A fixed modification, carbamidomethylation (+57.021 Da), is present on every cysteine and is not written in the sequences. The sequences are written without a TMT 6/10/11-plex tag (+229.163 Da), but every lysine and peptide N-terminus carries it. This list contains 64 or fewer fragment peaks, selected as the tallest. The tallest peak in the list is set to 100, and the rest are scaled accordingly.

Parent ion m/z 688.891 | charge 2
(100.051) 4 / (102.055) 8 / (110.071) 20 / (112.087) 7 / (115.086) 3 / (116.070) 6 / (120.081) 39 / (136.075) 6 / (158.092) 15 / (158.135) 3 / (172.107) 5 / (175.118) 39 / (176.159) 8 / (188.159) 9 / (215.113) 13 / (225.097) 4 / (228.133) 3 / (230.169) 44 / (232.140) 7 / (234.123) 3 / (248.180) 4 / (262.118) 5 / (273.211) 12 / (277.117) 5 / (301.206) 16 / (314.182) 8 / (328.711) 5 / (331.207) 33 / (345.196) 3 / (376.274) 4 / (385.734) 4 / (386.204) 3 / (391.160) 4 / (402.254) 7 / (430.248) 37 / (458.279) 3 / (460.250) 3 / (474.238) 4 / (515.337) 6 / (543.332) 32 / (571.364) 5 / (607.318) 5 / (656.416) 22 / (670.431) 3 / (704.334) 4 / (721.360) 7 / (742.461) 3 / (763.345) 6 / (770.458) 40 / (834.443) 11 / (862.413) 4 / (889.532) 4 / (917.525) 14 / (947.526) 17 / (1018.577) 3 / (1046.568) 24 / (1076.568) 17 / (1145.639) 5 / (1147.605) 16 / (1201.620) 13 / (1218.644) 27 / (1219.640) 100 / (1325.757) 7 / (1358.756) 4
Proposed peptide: AEIINFEVGR
Confidence in the match: high
Mods: only the fixed ones; Elemental formula: C59[13C]4H102N15[15N]O18; Bonds covered: 9 of 9; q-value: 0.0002; Source protein: BRO1 domain-containing protein (NEMVEDRAFT_v1g181204, A7RRP2); Protein's organism: Nematostella vectensis; Precursor neutral mass: 1375.767 Da; Order not fixed by the main ion series: none
Fragment matches: y1 175.118 | y2 232.140 | y3 331.207 | y4 460.250 | y5 607.318 | y6 721.360 | y7 834.443 | y8 947.526 | y9 1076.568 | b1 301.206 | b2 430.248 | b3 543.332 | b4 656.416 | b5 770.458 | b6 917.525 | b7 1046.568 | b8 1145.639 | y1-NH3 158.092 | y2-NH3 215.113 | y3-NH3 314.182 | y6-NH3 704.334 | a1 273.211 | a2 402.254 | a3 515.337 | a5 742.461 | a6 889.532 | a7 1018.577 | int. IN 228.133 | int. NF-CO 234.123 | int. NF 262.118 | int. FE 277.117 | int. NFE 391.160 | immonium E 102.055 | immonium R-NH3 112.087 | immonium F 120.081 | intact tag 230.169

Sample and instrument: This sample is of Nematostella vectensis origin. Digestion of the proteins employed trypsin. The mass spectrometer was Q Exactive.